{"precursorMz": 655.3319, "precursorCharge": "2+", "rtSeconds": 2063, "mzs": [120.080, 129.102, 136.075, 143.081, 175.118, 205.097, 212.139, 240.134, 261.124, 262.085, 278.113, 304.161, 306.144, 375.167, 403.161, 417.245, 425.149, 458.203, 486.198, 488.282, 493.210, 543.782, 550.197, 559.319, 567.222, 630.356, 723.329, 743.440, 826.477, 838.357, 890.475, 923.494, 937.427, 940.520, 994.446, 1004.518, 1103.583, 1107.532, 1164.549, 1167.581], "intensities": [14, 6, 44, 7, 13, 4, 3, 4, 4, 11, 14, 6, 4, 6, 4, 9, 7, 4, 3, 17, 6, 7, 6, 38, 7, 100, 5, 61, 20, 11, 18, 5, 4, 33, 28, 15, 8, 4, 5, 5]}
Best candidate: AAYNM(+15.99)IAAALER
Confidence: 0.99
Chemical formula: C56H92N16O18S | Precursor error: -0.3 ppm | Explained intensity: 80% | Bond coverage: 10 of 11 | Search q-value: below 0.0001 | Source protein: Cysteine synthase (cysM, A5FGY3) | Order not shown by the fragments: none
Assignments: imm. Y (136.075) | b2 (143.081) | y1 (175.118) | int. M(+15.99)I (261.124) | int. NM(+15.99) (262.085) | int. YN (278.113) | y2 (304.161) | b3 (306.144) | int. NM(+15.99)I (375.167) | b4-NH3 (403.161) | y3 (417.245) | int. YNM(+15.99) (425.149) | y4 (488.282) | b5-NH3 (550.197) | y5 (559.319) | b5 (567.222) | y6 (630.356) | y7 (743.440) | y8-CH4SO (826.477) | y8 (890.475) | y9-CH4SO (940.520) | y9 (1004.518) | y10-CH4SO (1103.583) | y10 (1167.581)

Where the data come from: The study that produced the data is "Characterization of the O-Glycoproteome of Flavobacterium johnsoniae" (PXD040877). Species sampled: Flavobacterium johnsoniae UW101. Experimental condition: strain: UW101; extract: SDS-PAGE gel bands, trypsin digest. Digestion protease: trypsin. Instrument of acquisition: Orbitrap Fusion Lumos.